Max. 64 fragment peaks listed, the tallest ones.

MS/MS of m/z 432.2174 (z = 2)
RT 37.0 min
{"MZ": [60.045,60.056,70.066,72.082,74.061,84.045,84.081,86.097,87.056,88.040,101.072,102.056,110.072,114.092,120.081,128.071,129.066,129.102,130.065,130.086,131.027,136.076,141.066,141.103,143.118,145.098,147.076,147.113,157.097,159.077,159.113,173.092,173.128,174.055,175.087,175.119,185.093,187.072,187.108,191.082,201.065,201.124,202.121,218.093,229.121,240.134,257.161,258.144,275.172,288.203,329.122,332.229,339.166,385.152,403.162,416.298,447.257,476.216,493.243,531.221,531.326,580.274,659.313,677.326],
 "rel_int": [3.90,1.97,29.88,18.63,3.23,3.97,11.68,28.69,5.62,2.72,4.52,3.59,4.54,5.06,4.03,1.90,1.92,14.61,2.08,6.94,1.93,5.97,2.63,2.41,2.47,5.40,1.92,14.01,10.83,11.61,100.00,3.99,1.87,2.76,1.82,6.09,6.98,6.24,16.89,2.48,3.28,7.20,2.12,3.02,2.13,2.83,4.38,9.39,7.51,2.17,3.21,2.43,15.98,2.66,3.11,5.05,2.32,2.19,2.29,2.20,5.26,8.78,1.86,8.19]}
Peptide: SVPSW[Dioxidation]QK
Chance of being right: 0.90
Modifications: dioxidation on W5 | Error: +2.0 ppm | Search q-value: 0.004 | Species: Caenorhabditis elegans | Order not shown by the fragments: S1-V2
Identified fragments: 60.05 (a1+), 70.07 (immonium P), 72.08 (immonium V), 84.05 (immonium Q-NH3), 84.08 (immonium K-NH3), 101.07 (immonium Q), 129.10 (y1-H2O+), 130.09 (y1-NH3+), 147.11 (y1+), 157.10 (internal PS-CO), 159.11 (a2+), 185.09 (internal PS), 187.11 (b2+), 257.16 (y2-H2O+), 258.14 (y2-NH3+), 275.17 (y2+), 339.17 (y5++), 385.15 (internal PSW[Dioxidation]-H2O), 403.16 (internal PSW[Dioxidation]), 476.22 (y3-NH3+), 493.24 (y3+), 531.22 (internal PSW[Dioxidation]Q), 580.27 (y4+), 659.31 (y5-H2O+), 677.33 (y5+)

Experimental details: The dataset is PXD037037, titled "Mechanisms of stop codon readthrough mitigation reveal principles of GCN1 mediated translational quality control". Species listed for the study: Caenorhabditis elegans and Homo sapiens. The proteins were cleaved with trypsin. For these measurements the instrument was Q Exactive HF and fragmentation was done by HCD.